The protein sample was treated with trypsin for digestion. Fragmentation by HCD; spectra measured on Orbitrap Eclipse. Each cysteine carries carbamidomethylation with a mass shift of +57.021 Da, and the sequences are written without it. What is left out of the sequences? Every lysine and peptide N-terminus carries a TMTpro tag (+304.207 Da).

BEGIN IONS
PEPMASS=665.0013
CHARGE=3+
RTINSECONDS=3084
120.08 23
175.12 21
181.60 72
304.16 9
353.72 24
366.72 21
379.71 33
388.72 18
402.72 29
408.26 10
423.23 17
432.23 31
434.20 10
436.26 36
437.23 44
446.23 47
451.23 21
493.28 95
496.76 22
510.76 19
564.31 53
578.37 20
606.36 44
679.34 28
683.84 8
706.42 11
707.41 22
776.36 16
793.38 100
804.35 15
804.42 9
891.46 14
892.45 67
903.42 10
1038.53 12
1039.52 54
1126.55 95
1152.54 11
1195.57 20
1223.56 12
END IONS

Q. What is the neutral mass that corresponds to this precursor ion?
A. With 1.00728 as the proton mass, (m/z − 1.00728) × 3 = 1991.982 Da.

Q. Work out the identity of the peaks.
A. 175.12 is y1, 304.16 is y2, 451.23 is y3, 564.31 is y4, 679.34 is y5, 793.38 is y6, 892.45 is y7, 1039.52 is y8, 1126.55 is y9, 436.26 is b1, 493.28 is b2, 606.36 is b3, 434.20 is y3-NH3, 776.36 is y6-NH3, 1223.56 is y10-NH3, 408.26 is a1, 578.37 is a3, 120.08 is imm(F)

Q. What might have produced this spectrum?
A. MGIM[+15.9949]NSFVNDIFER (confidence 0.99)